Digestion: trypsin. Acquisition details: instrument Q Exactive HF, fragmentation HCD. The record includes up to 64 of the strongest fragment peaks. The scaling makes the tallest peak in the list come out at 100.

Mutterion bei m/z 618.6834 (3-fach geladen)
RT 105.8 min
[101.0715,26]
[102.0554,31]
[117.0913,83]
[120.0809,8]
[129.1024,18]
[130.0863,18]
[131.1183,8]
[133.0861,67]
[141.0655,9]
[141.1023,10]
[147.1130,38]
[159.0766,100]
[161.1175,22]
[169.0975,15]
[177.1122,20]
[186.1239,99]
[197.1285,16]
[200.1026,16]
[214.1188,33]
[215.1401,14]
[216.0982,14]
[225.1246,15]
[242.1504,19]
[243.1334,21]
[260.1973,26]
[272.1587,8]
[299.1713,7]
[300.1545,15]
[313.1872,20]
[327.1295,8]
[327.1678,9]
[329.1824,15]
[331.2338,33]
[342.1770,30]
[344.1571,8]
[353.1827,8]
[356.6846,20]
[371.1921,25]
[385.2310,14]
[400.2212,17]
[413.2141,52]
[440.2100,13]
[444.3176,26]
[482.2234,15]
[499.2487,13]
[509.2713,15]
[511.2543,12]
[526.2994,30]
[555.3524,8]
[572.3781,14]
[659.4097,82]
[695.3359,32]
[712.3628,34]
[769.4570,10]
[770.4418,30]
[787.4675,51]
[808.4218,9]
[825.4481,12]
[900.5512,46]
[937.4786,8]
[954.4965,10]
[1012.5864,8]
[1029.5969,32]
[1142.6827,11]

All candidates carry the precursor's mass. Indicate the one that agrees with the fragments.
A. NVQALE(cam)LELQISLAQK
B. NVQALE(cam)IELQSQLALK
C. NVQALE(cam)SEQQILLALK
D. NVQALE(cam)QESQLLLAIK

Pick B, NVQALE(cam)IELQSQLALK. b and y ions with a match: 13 for A, 17 for B, 10 for C and 10 for D.

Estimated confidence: very likely, 90%
Labelled peaks:
186.1239 → a2
659.4097 → y6
413.2141 → b4
787.4675 → y7
900.5512 → y8
147.1130 → y1
712.3628 → b6
331.2338 → y3
214.1188 → b2
695.3359 → b6-NH3
1029.5969 → y9
102.0554 → imm. E
342.1770 → b3
526.2994 → b5
770.4418 → y7-NH3
260.1973 → y2
101.0715 → imm. Q
444.3176 → y4
371.1921 → internal ALE(cam)
243.1334 → internal IE
313.1872 → internal QAL
242.1504 → internal LQ
129.1024 → y1-H2O
130.0863 → y1-NH3
400.2212 → internal SQLA
200.1026 → internal QA
329.1824 → internal LQS
300.1545 → internal LE(cam)
509.2713 → b5-NH3
225.1246 → internal IE-H2O
572.3781 → y5
216.0982 → internal QS
385.2310 → y7-H2O(2+)
215.1401 → internal IE-CO
499.2487 → internal QALE(cam)
825.4481 → b7
1142.6827 → y10
954.4965 → b8
769.4570 → y7-H2O
808.4218 → b7-NH3
555.3524 → y5-NH3
272.1587 → internal LE(cam)-CO
353.1827 → internal ALE(cam)-H2O
344.1571 → internal QSQ
299.1713 → internal VQA